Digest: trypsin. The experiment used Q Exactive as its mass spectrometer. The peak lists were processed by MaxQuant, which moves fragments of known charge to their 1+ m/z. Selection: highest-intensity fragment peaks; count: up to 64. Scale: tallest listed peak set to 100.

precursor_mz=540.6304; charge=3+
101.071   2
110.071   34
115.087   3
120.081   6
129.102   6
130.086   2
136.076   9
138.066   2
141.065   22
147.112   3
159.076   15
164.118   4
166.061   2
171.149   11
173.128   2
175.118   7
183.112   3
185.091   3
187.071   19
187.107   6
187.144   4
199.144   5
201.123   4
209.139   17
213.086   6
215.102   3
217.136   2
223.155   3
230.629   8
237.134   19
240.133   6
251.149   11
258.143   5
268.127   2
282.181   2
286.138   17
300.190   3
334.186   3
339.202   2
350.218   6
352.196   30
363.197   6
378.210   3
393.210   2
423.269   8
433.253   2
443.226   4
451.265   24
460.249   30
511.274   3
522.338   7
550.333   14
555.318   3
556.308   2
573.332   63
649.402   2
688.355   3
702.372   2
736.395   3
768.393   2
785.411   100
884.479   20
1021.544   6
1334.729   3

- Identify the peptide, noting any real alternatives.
  ADVVTLHVPDLPSTR (prob. 0.99)

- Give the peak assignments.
  110.071 -> Imm-H; 159.076 -> a2; 171.149 -> int VV-CO; 173.128 -> int VT-CO; 175.118 -> y1; 183.112 -> int VT-H2O; 185.091 -> int PS; 187.071 -> b2; 187.107 -> int DV-CO; 199.144 -> int VV; 201.123 -> int VT; 209.139 -> int HV-CO; 213.086 -> int PD; 215.102 -> int DV; 223.155 -> int LH-CO; 230.629 -> y4(2+); 237.134 -> int HV; 251.149 -> int LH; 258.143 -> a3; 268.127 -> b3-H2O; 282.181 -> int VVT-H2O; 286.138 -> b3; 300.190 -> int VVT; 334.186 -> int HVP; 350.218 -> int LHV; 352.196 -> int TLH; 363.197 -> y3; 393.210 -> y7(2+); 443.226 -> y4-NH3; 451.265 -> int VTLH; 460.249 -> y4; 511.274 -> y9(2+); 555.318 -> y5-H2O; 556.308 -> y5-NH3; 573.332 -> y5; 688.355 -> y6; 736.395 -> b7; 768.393 -> y7-NH3; 785.411 -> y7; 884.479 -> y8; 1021.544 -> y9; 1334.729 -> y12

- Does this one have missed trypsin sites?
  It has none.

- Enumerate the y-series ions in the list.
  y1, y3, y4, y5, y6, y7, y8, y9 and y12.

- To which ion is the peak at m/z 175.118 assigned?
  The peak at m/z 175.118 is y1: the last residue (R), charge 1+.